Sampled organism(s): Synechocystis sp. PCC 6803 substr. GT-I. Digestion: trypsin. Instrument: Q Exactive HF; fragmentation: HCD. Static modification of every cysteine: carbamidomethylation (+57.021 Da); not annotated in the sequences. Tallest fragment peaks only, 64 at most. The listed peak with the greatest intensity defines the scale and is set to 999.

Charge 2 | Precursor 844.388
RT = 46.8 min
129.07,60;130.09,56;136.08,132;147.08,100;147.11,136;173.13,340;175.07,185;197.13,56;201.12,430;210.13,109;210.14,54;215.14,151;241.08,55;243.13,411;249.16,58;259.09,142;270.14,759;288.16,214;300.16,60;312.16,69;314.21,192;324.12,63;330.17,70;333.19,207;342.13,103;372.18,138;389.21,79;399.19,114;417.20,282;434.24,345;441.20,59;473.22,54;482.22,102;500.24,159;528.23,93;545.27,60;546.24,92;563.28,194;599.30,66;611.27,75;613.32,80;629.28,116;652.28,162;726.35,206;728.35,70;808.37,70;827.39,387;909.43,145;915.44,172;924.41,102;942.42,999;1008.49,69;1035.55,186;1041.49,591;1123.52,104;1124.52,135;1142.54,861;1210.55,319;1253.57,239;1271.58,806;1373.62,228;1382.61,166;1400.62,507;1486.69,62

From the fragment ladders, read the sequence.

The precursor at m/z 844.388 with charge 2+ has a neutral mass of 1686.761 Da.

y ions in order from the C-terminus, measured from water plus a proton (19.018):
y1 147.11: +128.09 = K
y2 333.19: +186.08 = W
y3 434.24: +101.05 = T
y4 563.28: +129.04 = E
y5 726.35: +163.07 = Y
y6 827.39: +101.04 = T
y7 942.42: +115.03 = D
y8 1041.49: +99.07 = V
y9 1142.54: +101.05 = T
y10 1271.58: +129.04 = E
y11 1400.62: +129.04 = E
From the end of the y ladder to the whole peptide (MH+): 287.15 = tentatively M + R, order unknown

Take a proton (1.007) as the start and read the b series from the N-terminus:
b2 175.07: +174.06 = perhaps S + S
b3 288.16: +113.09 = L/I
b4 417.20: +129.04 = E
b5 546.24: +129.04 = E

Combined: [gap 174.06]LEETVDTYETWK. These steps give only the mass of each gap. Read L as L or I.

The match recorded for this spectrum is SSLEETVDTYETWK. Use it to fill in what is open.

Gap 174.06 -> SS (174.064)
Total: 1686.762 Da calculated, 1686.761 Da from the precursor.

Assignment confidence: very strong
Fragment ions: 130.09 (y1-NH3), 136.08 (imm Y), 147.08 (a2), 147.11 (y1), 173.13 (internal SL-CO), 175.07 (b2), 201.12 (internal SL), 215.14 (internal LE-CO), 241.08 (internal EE-H2O), 243.13 (internal LE), 259.09 (internal EE), 270.14 (b3-H2O), 288.16 (b3), 312.16 (internal SLE-H2O), 330.17 (internal SLE), 333.19 (y2), 372.18 (internal LEE), 389.21 (a4), 399.19 (b4-H2O), 417.20 (b4), 434.24 (y3), 473.22 (internal LEET), 528.23 (b5-H2O), 545.27 (y4-H2O), 546.24 (b5), 563.28 (y4), 629.28 (b6-H2O), 726.35 (y5), 728.35 (b7-H2O), 827.39 (y6), 924.41 (y7-H2O), 942.42 (y7), 1041.49 (y8), 1124.52 (y9-H2O), 1142.54 (y9), 1253.57 (y10-H2O), 1271.58 (y10), 1382.61 (y11-H2O), 1400.62 (y11)